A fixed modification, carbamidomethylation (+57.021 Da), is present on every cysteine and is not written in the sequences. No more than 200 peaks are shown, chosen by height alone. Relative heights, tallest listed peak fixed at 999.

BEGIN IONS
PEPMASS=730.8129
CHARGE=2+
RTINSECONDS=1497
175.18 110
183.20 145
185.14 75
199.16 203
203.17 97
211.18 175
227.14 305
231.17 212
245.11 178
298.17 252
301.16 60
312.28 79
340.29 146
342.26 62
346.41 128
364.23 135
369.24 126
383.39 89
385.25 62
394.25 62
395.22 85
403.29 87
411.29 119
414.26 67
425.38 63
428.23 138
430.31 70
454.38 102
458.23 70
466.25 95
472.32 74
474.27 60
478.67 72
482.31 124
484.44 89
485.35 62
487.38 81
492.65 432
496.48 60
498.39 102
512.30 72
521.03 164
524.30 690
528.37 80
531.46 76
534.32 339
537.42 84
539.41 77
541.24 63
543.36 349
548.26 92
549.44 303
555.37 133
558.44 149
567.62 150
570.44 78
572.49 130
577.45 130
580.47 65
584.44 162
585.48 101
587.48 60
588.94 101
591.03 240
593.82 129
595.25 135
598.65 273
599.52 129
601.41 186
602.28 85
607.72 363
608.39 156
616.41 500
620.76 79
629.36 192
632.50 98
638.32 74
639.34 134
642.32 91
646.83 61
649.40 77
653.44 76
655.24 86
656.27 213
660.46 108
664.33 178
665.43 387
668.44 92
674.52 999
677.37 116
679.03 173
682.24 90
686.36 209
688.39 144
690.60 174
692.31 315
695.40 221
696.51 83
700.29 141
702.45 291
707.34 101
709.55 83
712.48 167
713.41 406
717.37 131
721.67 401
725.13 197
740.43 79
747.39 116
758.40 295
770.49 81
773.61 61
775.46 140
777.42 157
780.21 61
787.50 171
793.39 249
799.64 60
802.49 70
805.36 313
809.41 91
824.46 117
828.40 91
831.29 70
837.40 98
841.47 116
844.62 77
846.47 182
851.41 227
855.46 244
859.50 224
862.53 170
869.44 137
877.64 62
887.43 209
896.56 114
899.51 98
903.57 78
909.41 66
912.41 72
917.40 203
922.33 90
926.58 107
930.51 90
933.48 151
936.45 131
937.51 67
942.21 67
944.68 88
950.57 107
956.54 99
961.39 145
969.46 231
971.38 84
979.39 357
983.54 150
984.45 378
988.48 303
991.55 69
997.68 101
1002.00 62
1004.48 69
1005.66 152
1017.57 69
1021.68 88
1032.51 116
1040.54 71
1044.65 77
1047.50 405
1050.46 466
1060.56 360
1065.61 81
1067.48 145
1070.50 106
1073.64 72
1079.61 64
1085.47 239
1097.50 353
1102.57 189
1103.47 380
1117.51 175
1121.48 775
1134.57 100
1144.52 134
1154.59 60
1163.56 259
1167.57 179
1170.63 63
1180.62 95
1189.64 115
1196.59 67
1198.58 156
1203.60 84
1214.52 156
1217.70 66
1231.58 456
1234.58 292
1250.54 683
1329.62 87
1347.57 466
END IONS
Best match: LPEAAGEHYETED
Assignment confidence: 0.99
Chemical formula: C62H89N15O26
Share of listed intensity explained: 23%
Stretches of unproven order: Y9-E10, E12-D13
Matched peaks:
mz,ion
674.52,y12^2+
1121.48,y10
1250.54,y11
1050.46,y9
1347.57,y12
721.67,parent-H2O^2+
979.39,y8
1097.50,b10
805.36,b8
549.44,b10^2+
793.39,y6
656.27,y5
245.11,y2-H2O
211.18,b2
1198.58,b11
340.29,b3
183.20,a2
961.39,y8-H2O
364.23,y3
482.31,b5
411.29,b4
668.44,b7
922.33,y7
312.28,a3
539.41,b6
638.32,y5-H2O
1079.61,b10-H2O

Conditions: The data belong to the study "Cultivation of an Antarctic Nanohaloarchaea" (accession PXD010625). Recorded for this sample: run type: fraction series; organism: Candidatus Nanohaloarchaeum antarcticus with Halorubrum lacusprofundi (enrichment co-culture); material: cells (whole cell protein extract); extract: SDS-PAGE gel slice, in-gel trypsin digest; fraction: gel slice below 52 kDa. Digestion was done with trypsin. The instrument used was Orbitrap Fusion Lumos. The fragment scans are low resolution (about ±0.5 m/z).